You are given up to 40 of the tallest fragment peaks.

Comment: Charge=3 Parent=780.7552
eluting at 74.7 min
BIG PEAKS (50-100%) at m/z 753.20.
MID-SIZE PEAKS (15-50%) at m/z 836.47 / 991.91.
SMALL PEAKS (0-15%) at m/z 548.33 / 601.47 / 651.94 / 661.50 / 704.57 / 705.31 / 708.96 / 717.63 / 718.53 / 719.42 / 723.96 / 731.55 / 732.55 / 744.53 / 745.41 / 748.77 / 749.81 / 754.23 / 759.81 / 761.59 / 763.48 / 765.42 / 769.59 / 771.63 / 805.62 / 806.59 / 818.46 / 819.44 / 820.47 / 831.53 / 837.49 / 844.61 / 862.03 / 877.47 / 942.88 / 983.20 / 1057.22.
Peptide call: QQDFVFAPPPQQLLPVTTWK
Reliability: high, 90%
PTMs: none
Precursor error: +5.3 ppm
Matched intensity: 59%
Bond coverage: 6 of 19
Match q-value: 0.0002
Organism: Acidithiobacillus caldus
Measured neutral mass: 2339.244 Da
What each peak is: 731.55 is y6; 844.61 is y7; 704.57 is y12++; 753.20 is y13++; 862.03 is y15++; 765.42 is b6; 836.47 is b7; 748.77 is b13++; 818.46 is b7-H2O; 732.55 is y6 13C; 837.49 is b7 13C

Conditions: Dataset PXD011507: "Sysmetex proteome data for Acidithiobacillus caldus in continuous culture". The specimen is from Acidithiobacillus caldus. Sample details: strain: DSM 8584; genome: GCF_000175575.2; setting: axenic continuous culture, 38 °C; medium: Mackintosh basal salt medium with 5 mM potassium tetrathionate, pH 2.0. The digestion used trypsin. MS/MS on LTQ Orbitrap Elite, fragmentation by CID. Low-resolution MS/MS; allow 0.5 m/z on fragment masses.